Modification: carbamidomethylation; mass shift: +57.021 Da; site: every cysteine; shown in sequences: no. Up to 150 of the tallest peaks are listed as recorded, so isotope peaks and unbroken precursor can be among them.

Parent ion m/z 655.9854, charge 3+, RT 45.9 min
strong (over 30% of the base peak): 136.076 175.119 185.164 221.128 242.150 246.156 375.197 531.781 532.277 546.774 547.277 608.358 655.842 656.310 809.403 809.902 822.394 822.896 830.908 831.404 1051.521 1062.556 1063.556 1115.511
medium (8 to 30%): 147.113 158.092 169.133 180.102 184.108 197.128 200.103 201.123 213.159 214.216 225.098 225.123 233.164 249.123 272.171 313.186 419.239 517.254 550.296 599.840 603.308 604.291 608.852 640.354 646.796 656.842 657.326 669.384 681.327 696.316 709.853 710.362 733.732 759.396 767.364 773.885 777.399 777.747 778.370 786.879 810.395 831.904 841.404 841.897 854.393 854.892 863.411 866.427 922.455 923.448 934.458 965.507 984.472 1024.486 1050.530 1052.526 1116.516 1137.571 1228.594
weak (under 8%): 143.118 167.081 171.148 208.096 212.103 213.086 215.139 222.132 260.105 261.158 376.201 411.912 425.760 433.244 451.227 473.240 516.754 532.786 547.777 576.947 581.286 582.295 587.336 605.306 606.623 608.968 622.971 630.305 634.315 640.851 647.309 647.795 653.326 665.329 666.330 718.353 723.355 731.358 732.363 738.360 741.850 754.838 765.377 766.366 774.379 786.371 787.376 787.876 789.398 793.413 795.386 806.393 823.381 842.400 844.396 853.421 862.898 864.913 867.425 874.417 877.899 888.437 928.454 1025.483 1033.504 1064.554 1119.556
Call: LQAQM[Oxidation]K[Carbamyl]DFGRELDEAR - 75%; alternatively other - 25%
Measured neutral mass: 1964.934 Da
Peak annotations: 158.092 is y1-NH3; 175.119 is y1; 225.123 is b2-NH3; 242.150 is b2; 246.156 is y2; 313.186 is b3; 375.197 is y3; 376.201 is y3 M+1; 473.240 is y8^2; 546.774 is y9^2; 547.277 is y9^2 M+1; 547.777 is y9^2 M+2; 603.308 is y5; 604.291 is y10^2; 681.327 is y11-NH3^2; 732.363 is y6; 754.838 is y12-NH3^2; 830.908 is y14-CH4SO^2; 831.404 is y14-CH4SO^2 M+1; 831.904 is y14-CH4SO^2 M+2; 854.393 is y14-NH3^2; 854.892 is y14-NH3^2 M+1; 862.898 is y14^2; 874.417 is b7; 928.454 is y8-NH3

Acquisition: The sample derives from Dreissena polymorpha. Digestion of the proteins employed trypsin. Run on Q Exactive.